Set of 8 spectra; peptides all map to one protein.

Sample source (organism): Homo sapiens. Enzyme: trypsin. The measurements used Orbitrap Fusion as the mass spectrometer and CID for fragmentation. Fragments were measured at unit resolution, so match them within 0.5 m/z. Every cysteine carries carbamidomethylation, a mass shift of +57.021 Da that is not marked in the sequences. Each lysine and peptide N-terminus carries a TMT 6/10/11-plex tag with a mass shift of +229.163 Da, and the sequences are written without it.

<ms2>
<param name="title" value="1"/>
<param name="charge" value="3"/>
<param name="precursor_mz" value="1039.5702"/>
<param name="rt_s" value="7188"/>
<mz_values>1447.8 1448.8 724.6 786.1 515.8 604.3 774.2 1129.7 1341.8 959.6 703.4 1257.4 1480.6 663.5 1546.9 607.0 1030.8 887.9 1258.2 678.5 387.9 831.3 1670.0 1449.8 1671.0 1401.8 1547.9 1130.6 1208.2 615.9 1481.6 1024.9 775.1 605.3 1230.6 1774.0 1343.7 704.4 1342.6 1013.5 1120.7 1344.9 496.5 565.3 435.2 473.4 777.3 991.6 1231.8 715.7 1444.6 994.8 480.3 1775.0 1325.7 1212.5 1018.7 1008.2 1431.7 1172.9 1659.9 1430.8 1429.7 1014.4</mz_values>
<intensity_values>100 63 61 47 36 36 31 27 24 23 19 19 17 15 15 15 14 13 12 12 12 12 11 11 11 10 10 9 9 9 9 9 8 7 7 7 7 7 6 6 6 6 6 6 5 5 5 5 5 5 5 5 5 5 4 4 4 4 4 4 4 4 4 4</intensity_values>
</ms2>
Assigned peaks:
- 387.9: b6(2+) or y4-18(2+)
- 435.2: y3
- 496.5: y6(2+)
- 515.8: b9(2+)
- 604.3: b4
- 605.3: b4 isotope
- 615.9: b11(2+)
- 663.5: b12-18(2+) or y15(3+)
- 703.4: b5
- 704.4: b5 isotope
- 724.6: y10(2+)
- 774.2: y11(2+) or b6
- 786.1: b14(2+)
- 831.3: b7
- 887.9: y13(2+)
- 959.6: b8
- 991.6: y6
- 994.8: y15(2+)
- 1013.5: b9-17
- 1014.4: b9-17 isotope
- 1030.8: b9
- 1120.7: y7
- 1129.7: b10
- 1130.6: b10 isotope
- 1208.2: y20(2+)
- 1212.5: b11-18
- 1230.6: b11
- 1231.8: b11 isotope
- 1257.4: y21(2+)
- 1325.7: b12-18
- 1341.8: b22(2+)
- 1343.7: b12
- 1344.9: b12 isotope
- 1430.8: y10-17
- 1431.7: y10-17 isotope
- 1447.8: y10
- 1448.8: y10 isotope
- 1546.9: y11
- 1547.9: y11 isotope
- 1659.9: y12
- 1670.0: b15
- 1671.0: b15 isotope
- 1774.0: y13
- 1775.0: y13 isotope
Possible identities:
1. ASTDVAGQAVTINLVPTEEQAKPYR: very strong

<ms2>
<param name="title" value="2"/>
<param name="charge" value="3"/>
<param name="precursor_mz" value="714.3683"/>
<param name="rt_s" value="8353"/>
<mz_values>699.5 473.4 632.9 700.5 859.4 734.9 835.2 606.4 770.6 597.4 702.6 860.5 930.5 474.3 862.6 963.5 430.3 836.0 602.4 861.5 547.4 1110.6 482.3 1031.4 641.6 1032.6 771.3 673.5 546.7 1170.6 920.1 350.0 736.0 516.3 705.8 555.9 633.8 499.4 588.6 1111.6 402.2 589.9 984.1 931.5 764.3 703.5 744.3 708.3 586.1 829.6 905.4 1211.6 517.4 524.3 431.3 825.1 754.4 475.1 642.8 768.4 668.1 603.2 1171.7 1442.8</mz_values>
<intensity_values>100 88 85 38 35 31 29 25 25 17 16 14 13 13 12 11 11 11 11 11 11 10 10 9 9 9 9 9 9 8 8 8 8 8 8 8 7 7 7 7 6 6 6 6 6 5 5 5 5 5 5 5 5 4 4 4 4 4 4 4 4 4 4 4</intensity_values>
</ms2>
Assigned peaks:
- 402.2: y3
- 430.3: y7(2+)
- 482.3: b6(2+)
- 516.3: y9(2+)
- 597.4: b8-18(2+)
- 602.4: y5
- 606.4: b8(2+)
- 632.9: b9-18(2+)
- 699.5: y6
- 700.5: y6 isotope
- 770.6: b11(2+)
- 859.4: y7
- 860.5: y7 isotope
- 862.6: b5
- 920.1: b14(2+)
- 930.5: y8
- 931.5: y8 isotope
- 963.5: b6
- 984.1: b15(2+)
- 1110.6: b7
- 1111.6: b7 isotope
- 1211.6: b8
- 1442.8: b10
Possible identities:
1. EDLFQTFTACPSLVQR: very strong

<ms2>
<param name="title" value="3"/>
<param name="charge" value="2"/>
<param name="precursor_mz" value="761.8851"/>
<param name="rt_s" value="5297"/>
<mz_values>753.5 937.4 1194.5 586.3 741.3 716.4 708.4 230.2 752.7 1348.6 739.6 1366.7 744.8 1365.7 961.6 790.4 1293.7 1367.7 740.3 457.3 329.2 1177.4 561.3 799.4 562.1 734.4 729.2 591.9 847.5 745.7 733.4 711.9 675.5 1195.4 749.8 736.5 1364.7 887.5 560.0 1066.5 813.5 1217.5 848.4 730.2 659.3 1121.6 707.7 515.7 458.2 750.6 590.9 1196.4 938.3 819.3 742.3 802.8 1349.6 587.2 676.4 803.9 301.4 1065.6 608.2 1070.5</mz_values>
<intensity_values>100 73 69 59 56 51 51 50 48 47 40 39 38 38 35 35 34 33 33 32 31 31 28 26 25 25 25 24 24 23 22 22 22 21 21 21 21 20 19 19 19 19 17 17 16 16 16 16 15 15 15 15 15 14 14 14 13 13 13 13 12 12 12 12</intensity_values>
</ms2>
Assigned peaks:
- 301.4: a1
- 329.2: b1
- 457.3: b2
- 586.3: b3
- 587.2: b3 isotope
- 659.3: y5-17
- 716.4: b4-17
- 733.4: b4
- 752.7: parent-18(2+)
- 790.4: y6
- 847.5: b5
- 937.4: y7
- 938.3: y7 isotope
- 961.6: b6
- 1066.5: y8
- 1121.6: b7
- 1194.5: y9
- 1195.4: y9 isotope
- 1217.5: b8-17
- 1348.6: b9
- 1349.6: b9 isotope
Possible identities:
1. VQEFNNCLNR: very strong

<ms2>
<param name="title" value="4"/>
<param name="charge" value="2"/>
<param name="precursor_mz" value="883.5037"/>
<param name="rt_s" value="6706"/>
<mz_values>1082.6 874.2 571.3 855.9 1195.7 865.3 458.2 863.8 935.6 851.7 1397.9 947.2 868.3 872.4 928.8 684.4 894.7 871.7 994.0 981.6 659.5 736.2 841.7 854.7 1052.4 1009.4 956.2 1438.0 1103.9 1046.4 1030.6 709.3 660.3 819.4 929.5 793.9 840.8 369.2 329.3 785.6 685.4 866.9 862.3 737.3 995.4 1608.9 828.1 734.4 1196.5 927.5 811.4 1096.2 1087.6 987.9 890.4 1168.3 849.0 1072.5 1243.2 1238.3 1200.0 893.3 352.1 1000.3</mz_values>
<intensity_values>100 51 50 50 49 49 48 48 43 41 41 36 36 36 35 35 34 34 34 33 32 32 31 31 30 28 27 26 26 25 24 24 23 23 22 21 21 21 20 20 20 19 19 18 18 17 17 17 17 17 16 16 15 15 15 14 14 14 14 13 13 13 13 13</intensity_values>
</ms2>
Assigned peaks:
- 329.3: b1
- 352.1: y3-17
- 369.2: y3
- 458.2: b2
- 571.3: b3
- 684.4: b4
- 685.4: b4 isotope
- 736.2: y7
- 737.3: y7 isotope
- 785.6: b5
- 819.4: y8-18
- 872.4: b6
- 874.2: parent-18(2+)
- 894.7: y9
- 929.5: b7
- 981.6: y10
- 1030.6: b8
- 1082.6: y11
- 1087.6: b9
- 1195.7: y12
- 1196.5: y12 isotope
- 1397.9: b12
- 1438.0: y14
Possible identities:
1. VELITSGTGPNVPPR: very strong

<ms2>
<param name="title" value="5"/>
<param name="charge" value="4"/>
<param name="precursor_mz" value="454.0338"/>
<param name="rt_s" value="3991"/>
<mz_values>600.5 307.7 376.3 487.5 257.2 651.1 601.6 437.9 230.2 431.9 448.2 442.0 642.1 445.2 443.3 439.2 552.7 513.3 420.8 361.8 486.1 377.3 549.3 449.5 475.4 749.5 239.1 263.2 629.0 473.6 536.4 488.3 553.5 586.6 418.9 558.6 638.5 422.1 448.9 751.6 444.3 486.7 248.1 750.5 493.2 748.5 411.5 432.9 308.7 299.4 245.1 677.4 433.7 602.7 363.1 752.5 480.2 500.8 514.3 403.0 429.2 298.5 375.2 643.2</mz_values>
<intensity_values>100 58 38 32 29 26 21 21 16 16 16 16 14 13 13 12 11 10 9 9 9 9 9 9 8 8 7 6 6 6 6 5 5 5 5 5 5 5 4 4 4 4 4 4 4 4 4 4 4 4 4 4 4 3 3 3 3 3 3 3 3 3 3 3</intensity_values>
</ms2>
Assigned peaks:
- 257.2: y2(2+)
- 307.7: y3(2+)
- 376.3: y1
- 377.3: y1 isotope
- 420.8: y5(2+)
- 437.9: b4(2+)
- 487.5: b5(2+)
- 513.3: y2
- 514.3: y2 isotope
- 600.5: b7(2+)
- 642.1: b8-18(2+)
- 651.1: b8(2+)
Possible identities:
1. SSIKVPETHK: very strong

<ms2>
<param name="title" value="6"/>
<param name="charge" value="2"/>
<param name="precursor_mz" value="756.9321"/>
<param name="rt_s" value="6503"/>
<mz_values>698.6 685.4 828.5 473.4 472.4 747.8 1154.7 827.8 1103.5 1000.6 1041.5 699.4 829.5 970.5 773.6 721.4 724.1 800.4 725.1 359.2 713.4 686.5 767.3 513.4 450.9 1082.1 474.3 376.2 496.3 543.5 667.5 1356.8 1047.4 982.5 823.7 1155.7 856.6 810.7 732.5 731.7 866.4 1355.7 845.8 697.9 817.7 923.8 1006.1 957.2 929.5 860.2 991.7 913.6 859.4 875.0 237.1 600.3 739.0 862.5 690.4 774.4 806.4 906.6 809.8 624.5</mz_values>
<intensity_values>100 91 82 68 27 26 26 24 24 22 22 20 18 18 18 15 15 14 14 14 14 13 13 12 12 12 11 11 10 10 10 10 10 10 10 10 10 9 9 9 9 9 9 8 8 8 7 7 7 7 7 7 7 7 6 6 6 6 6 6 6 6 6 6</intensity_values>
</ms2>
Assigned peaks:
- 359.2: b1
- 472.4: b2
- 496.3: y4-17
- 513.4: y4
- 543.5: b3
- 600.3: b4
- 667.5: y6-18
- 685.4: y6
- 686.5: y6 isotope
- 713.4: b5
- 747.8: parent-18(2+)
- 800.4: y7
- 828.5: b6
- 829.5: b6 isotope
- 913.6: y8
- 929.5: b7
- 970.5: y9
- 982.5: b8-18
- 1000.6: b8
- 1041.5: y10
- 1154.7: y11
- 1155.7: y11 isotope
Possible identities:
1. EIAGLDTAPQIR: very strong

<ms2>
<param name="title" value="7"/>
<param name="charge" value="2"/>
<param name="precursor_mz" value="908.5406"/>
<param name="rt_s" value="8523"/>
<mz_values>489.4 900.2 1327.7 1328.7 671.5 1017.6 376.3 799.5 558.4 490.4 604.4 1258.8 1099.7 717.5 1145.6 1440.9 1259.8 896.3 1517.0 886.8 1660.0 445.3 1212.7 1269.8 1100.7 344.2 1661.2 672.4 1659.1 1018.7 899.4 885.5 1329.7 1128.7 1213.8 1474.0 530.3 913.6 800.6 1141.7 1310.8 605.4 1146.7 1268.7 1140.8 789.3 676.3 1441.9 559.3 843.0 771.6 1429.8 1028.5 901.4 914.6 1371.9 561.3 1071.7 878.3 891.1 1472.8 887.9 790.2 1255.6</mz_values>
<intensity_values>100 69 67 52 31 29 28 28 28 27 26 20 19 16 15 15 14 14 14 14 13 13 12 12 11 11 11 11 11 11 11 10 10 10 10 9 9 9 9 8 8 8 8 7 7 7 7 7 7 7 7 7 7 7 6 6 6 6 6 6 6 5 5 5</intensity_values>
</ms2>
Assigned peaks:
- 344.2: b1
- 376.3: y1
- 445.3: b2
- 489.4: y2
- 490.4: y2 isotope
- 530.3: a3
- 558.4: b3
- 559.3: b3 isotope
- 604.4: y3
- 605.4: y3 isotope
- 671.5: b4
- 672.4: b4 isotope
- 717.5: y4
- 771.6: a5
- 799.5: b5
- 800.6: b5 isotope
- 885.5: y5-18 or a6
- 899.4: parent-18(2+)
- 913.6: b6
- 914.6: b6 isotope
- 1017.6: y6
- 1018.7: y6 isotope
- 1071.7: a7
- 1099.7: b7
- 1100.7: b7 isotope
- 1128.7: y7-17
- 1145.6: y7
- 1146.7: y7 isotope
- 1212.7: b8
- 1213.8: b8 isotope
- 1258.8: y8
- 1259.8: y8 isotope
- 1310.8: b9-17
- 1327.7: b9
- 1328.7: b9 isotope
- 1371.9: y9
- 1440.9: b10
- 1441.9: b10 isotope
- 1472.8: y10
Possible identities:
1. NTLLQNWLDIK: very strong

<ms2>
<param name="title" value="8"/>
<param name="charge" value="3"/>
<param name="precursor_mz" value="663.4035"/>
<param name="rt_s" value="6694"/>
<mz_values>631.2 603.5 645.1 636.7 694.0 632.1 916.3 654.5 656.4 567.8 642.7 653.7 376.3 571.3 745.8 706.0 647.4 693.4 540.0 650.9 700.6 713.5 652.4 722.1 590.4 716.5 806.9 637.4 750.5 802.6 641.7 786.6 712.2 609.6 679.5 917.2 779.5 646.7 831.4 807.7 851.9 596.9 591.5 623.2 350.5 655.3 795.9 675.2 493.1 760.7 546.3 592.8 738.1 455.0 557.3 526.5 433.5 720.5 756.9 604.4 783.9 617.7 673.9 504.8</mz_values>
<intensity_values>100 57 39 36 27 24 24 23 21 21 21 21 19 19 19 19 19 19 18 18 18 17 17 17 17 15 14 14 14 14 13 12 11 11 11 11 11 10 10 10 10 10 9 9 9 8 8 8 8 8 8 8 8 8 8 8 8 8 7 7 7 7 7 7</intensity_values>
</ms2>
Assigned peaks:
- 376.3: y1
- 546.3: y3
- 603.5: y4
- 604.4: y4 isotope
- 636.7: b7(2+)
- 645.1: y10(2+)
- 693.4: b8(2+)
- 700.6: b2
- 716.5: y5
- 722.1: b9(2+)
- 750.5: b10(2+)
- 806.9: b11(2+)
Possible identities:
1. KLPPSCMIGGIK: very strong

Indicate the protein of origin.
Inactive tyrosine-protein kinase PEAK1 (PEAK1, Q9H792).